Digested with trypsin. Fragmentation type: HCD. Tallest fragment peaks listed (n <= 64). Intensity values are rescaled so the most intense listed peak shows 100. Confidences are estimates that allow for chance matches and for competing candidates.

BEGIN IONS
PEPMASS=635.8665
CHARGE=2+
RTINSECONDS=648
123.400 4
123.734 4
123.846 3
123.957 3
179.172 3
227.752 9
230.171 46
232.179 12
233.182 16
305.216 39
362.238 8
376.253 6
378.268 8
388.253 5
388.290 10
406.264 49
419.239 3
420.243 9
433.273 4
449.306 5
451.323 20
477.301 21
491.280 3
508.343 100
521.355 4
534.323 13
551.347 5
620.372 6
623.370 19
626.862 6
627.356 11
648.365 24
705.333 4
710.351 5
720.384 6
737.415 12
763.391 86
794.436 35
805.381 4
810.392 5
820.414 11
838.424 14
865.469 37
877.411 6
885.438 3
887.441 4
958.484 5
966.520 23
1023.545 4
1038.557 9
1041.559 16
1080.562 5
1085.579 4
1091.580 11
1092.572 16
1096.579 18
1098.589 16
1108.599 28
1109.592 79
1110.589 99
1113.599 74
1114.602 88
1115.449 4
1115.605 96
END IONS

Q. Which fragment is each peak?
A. {"y1 +K[+304.2071]": 451.323, "y2 +G": 508.343, "y3 +D": 623.370, "y4 +N": 737.415, "y5 +G": 794.436, "y6 +A": 865.469, "b1 +[+304.2071]-T": 406.264, "b2 +A": 477.301, "b3 +G": 534.323, "b4 +N": 648.365, "b5 +D": 763.391, "b6 +G": 820.414, "y4-17": 720.384, "a1": 378.268, "a2": 449.306, "a4": 620.372, "parent-18^2": 626.862, "parent-17^2": 627.356, "intact tag": 305.216}

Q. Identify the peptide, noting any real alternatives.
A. [+304.2071]-TAGNDGK[+304.2071] (high)

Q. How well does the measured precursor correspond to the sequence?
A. Error in ppm: +0.8 (calculated m/z 635.8660).